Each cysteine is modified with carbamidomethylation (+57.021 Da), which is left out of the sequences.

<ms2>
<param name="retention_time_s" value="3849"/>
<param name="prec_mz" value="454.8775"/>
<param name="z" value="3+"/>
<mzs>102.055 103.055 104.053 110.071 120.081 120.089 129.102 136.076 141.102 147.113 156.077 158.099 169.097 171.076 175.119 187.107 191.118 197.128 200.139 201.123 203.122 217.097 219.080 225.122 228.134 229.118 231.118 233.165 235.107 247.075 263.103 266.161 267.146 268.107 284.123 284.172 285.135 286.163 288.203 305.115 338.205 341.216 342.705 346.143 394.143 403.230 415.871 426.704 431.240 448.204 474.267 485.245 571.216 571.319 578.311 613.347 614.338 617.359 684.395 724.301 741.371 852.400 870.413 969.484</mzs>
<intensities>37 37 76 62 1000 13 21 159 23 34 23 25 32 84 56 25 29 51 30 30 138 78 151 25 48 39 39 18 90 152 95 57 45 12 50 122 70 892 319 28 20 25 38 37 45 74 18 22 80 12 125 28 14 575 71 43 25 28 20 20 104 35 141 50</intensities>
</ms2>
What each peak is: 147.11 is y1 +K | 284.17 is y2 +H | 431.24 is y3 +F | 578.31 is y4 +F | 741.37 is y5 +Y | 870.41 is y6 +E | 969.48 is y7 +V | 485.25 is y7++ | 263.10 is b2 +FD | 394.14 is b3 +M | 129.10 is y1-H2O | 266.16 is y2-H2O | 267.15 is y2-NH3 | 852.40 is y6-H2O | 426.70 is y6-H2O++ | 235.11 is a2 | 346.14 is internal-DMV | 102.06 is imm. E | 104.05 is imm. M | 110.07 is imm. H | 120.08 is imm. F | 136.08 is imm. Y
Rank 1: FDMVEYFFHK, 0.99
PTMs: none
Formula: C67H87N13O16S
Calculated mass: 1361.6114 Da
Mass error: -0.6 ppm
Share of listed intensity explained: 40%
Backbone bonds with an ion: 8 of 9
Protein match: glutamate dehydrogenase [NAD(P)(+)] (PSYICH_LOCUS13718, A0A9P0D849)
Organism: Psylliodes chrysocephalus
Measured neutral mass: 1361.611 Da

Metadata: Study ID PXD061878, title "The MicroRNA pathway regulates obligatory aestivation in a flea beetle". Sample origin: Psylliodes chrysocephalus. Experimental condition: material: whole body, adult females (pool of 4). Cleavage enzyme: trypsin. Precursors were fragmented using HCD; instrument: Q Exactive.